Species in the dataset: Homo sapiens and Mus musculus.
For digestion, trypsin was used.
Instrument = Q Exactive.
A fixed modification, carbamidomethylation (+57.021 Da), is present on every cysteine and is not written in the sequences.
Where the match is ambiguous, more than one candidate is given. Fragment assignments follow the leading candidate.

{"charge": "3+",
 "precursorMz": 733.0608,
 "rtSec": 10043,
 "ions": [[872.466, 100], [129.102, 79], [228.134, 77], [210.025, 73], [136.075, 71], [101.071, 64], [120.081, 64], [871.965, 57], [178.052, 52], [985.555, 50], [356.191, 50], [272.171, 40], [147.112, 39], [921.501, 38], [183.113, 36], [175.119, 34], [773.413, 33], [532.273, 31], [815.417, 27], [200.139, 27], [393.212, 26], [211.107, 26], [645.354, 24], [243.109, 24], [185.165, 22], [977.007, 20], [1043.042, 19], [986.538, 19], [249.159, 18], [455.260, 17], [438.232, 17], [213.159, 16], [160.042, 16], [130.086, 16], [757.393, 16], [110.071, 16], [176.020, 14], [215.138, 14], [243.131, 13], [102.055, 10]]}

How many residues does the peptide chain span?
19 amino acid residues.

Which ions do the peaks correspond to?
101.071 -> imm Q | 102.055 -> imm E | 129.102 -> y(1)-H2O | 130.086 -> y(1)-NH3 | 147.112 -> y(1) | 185.165 -> VL-CO internal | 200.139 -> a(2) | 211.107 -> b(2)-NH3 | 213.159 -> VL internal | 215.138 -> LE-CO internal | 228.134 -> b(2) | 243.109 -> NQ internal | 243.131 -> LE internal | 356.191 -> b(3) | 438.232 -> b(4)-NH3 | 455.260 -> b(4) | 532.273 -> y(5) | 645.354 -> y(6) | 773.413 -> y(7) | 815.417 -> y(14) 2+ | 871.965 -> y(15) 2+ | 872.466 -> y(15) 2+ iso1 | 921.501 -> y(16) 2+ | 977.007 -> y(17)-NH3 2+ | 985.555 -> y(9)

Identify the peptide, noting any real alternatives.
LNQVLEEEQ[+0.9840]KLVQLGQAEK [fairly confident]

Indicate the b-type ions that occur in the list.
b2, b3 and b4.

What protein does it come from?
Ubiquinone biosynthesis protein COQ9, mitochondrial (Coq9, Q8K1Z0, Mus musculus), residues 152 to 170.

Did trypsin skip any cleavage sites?
After K10; 1 in total.

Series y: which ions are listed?
y1, y5, y6, y7, y9, y14, y15 and y16.